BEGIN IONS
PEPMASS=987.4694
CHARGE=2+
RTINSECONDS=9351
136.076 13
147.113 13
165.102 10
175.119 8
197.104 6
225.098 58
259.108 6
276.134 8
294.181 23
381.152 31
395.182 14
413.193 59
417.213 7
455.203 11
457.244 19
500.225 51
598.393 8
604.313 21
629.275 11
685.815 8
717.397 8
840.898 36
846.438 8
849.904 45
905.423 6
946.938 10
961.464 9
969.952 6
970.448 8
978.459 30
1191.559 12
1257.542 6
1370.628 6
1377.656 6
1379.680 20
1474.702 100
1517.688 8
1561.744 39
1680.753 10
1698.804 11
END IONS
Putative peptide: FQHSPSVTEDEIFYFK
Posterior probability: 99%
Alternative assignments: none close
Molecular formula: C93H128N20O28
Monoisotopic mass: 1972.9207 Da
Precursor error: +1.8 ppm
Matched intensity: 84%
Bonds covered: 12 of 15
Measured neutral mass: 1972.924 Da
Fragment matches: 147.11 = y1; 294.18 = y2; 457.24 = y3; 604.31 = y4; 717.40 = y5; 846.44 = y6; 961.46 = y7; 1191.56 = y9; 1377.66 = y11; 1474.70 = y12; 1561.74 = y13; 1698.80 = y14; 849.90 = y14++; 276.13 = b2; 413.19 = b3; 500.23 = b4; 1257.54 = b11; 629.28 = b11++; 1370.63 = b12; 685.82 = b12++; 1517.69 = b13; 1680.75 = b14; 840.90 = y14-H2O++; 259.11 = b2-NH3; 395.18 = b3-H2O; 978.46 = prec-H2O++; 197.10 = internal-HS-CO; 225.10 = internal-HS; 136.08 = imm. Y

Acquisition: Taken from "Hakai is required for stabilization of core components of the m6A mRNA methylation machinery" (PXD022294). Species: Drosophila melanogaster. The sample: strain: S2R+; material: cells; genotype: control knockdown (lacZ dsRNA). Enzymatic digestion was performed using trypsin. Measured on Q Exactive Plus (HCD).